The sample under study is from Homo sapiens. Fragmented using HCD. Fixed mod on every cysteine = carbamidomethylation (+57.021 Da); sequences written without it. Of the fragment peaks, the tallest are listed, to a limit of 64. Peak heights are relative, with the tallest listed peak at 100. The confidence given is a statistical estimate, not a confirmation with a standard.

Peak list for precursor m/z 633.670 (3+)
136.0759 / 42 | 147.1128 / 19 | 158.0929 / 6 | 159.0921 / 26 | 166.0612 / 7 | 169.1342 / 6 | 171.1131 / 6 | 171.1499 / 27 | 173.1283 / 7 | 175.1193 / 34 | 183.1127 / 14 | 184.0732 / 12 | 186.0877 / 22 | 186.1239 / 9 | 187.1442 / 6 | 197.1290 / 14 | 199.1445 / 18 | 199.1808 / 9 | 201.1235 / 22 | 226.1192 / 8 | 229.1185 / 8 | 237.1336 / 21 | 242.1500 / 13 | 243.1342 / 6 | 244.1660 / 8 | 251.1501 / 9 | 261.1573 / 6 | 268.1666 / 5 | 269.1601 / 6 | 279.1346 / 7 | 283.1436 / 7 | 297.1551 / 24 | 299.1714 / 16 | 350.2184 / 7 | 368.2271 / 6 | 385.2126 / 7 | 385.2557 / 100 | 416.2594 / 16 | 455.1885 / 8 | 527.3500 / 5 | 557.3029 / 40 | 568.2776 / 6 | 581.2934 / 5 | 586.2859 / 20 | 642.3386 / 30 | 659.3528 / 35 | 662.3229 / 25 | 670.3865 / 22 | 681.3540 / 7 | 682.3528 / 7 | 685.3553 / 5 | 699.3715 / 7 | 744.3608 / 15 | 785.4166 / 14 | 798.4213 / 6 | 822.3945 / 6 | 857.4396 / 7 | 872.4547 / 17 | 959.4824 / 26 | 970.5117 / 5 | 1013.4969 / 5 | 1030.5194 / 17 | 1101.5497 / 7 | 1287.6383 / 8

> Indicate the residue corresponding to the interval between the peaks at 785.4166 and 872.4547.
A residue mass of 87.0320, that of serine (S), matches the observed gap of 87.0381.

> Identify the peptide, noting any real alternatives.
IDGGGSVLVAASSDIGDPLR [0.90]

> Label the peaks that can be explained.
- 158.0929: y1-NH3
- 175.1193: y1
- 201.1235: a2
- 229.1185: b2
- 242.1500: int VAA
- 368.2271: y3-NH3
- 385.2557: y3
- 557.3029: y5
- 568.2776: b7-H2O
- 586.2859: b7
- 670.3865: y6
- 681.3540: b8-H2O
- 699.3715: b8
- 785.4166: y7
- 798.4213: b9
- 872.4547: y8
- 959.4824: y9
- 1013.4969: y10-NH3
- 1030.5194: y10
- 1101.5497: y11

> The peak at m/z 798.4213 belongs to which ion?
m/z 798.4213, ion b9, the first 9 residues (IDGGGSVLV), charge 1+.